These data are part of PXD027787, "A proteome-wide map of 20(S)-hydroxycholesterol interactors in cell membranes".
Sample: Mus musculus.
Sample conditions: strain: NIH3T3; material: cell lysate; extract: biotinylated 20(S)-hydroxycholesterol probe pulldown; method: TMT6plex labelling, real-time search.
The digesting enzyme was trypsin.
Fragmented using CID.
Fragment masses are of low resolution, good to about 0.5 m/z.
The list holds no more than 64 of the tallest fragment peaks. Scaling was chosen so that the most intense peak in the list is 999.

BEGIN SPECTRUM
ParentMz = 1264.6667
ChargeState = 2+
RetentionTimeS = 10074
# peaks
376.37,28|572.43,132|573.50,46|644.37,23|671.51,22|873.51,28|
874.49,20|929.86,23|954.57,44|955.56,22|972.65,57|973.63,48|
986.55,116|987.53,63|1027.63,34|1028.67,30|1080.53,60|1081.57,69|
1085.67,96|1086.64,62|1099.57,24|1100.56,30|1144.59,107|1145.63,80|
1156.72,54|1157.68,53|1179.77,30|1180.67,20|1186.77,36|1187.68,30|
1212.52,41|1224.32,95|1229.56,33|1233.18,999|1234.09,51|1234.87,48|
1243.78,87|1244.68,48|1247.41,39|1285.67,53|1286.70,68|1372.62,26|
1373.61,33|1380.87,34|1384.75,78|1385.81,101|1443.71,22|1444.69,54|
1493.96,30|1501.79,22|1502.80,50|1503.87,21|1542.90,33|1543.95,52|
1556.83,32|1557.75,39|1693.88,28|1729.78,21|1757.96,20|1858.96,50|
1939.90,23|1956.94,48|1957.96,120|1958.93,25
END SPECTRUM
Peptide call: [TMT6plex]-ETLAQTVLAEVPTQM[Oxidation]VSYFR
Match confidence: high
Modifications: a TMT 6/10/11-plex tag on the N-terminus and oxidation on M15; Elemental formula: C110[13C]4H183N26[15N]O35S; Error: -0.3 ppm; Backbone bonds with an ion: 9 of 19; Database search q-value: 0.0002
Matched peaks:
y4	572.43
y5	671.51
y9	1144.59
y10	1243.78
y11	1372.62
y12	1443.71
y13	1556.83
b4	644.37
b6	873.51
b7	972.65
b8	1085.67
b9	1156.72
b10	1285.67
b11	1384.75
b16	1956.94
b7-H2O	954.57
b14-NH3	1693.88
b8+i	1086.64
y9+i	1145.63
y10+i	1244.68